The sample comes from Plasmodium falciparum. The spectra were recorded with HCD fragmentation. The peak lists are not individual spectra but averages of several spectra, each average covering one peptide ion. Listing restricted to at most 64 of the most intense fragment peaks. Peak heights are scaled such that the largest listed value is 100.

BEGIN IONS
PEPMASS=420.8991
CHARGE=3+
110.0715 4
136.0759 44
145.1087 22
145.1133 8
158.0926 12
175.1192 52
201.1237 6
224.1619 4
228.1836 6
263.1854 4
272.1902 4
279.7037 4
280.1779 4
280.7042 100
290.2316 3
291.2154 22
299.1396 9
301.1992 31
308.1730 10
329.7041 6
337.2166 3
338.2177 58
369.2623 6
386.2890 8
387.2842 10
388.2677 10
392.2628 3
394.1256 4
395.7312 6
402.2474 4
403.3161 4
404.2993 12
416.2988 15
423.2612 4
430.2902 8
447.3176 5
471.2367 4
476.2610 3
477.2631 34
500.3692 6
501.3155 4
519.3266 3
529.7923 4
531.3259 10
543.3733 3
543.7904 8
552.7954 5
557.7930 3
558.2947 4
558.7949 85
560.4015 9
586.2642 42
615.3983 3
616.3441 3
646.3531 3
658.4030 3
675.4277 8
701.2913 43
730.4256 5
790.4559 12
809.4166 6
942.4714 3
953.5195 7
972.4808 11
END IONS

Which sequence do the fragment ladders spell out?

The precursor at m/z 420.8991, charge 3+, has a neutral mass of 1259.675 Da.

The y series goes from the C-terminus, and its starting value is water plus a proton (19.018):
y1 175.1192: +156.1014 = R
y2 447.3176: +272.1984 = K(+144.10)
y3 560.4015: +113.0839 = L/I
y4 675.4277: +115.0262 = D
y5 790.4559: +115.0282 = D
y6 953.5195: +163.0636 = Y
Remaining mass between the last y ion and MH+: 307.16 = Y with the terminal +144.10

b series, N-terminal residue first, counted from a proton (1.007):
b1 308.1730: +307.1657 = Y with the terminal +144.10
b2 471.2367: +163.0637 = Y
b3 586.2642: +115.0275 = D
b4 701.2913: +115.0271 = D
Going from the last b ion to the whole peptide (MH+ minus water): 541.38 = a gap of unknown composition

With a calculated mass of 1259.675 Da, (itraq4)-YYDDLK(itraq4)R is the matched peptide. Note that the steps do not separate L from I.

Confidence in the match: firm, 99%
Peaks accounted for: y1 at 175.1192; y2 at 447.3176; y2^2+ at 224.1619; y3 at 560.4015; y3^2+ at 280.7042; y4 at 675.4277; y4^2+ at 338.2177; y5 at 790.4559; y5^2+ at 395.7312; y6 at 953.5195; y6^2+ at 477.2631; b1 at 308.1730; b2 at 471.2367; b3 at 586.2642; b4 at 701.2913; b6^2+ at 543.7904; y1-NH3 at 158.0926; y2-NH3 at 430.2902; y3-NH3 at 543.3733; y3-NH3^2+ at 272.1902; y4-NH3 at 658.4030; y4-NH3^2+ at 329.7041; a1 at 280.1779; internal LK(itraq4) at 386.2890; internal YDD at 394.1256; internal DLK(itraq4) at 501.3155; internal DDLK(itraq4) at 616.3441; imm Y at 136.0759; tag ion at 145.1087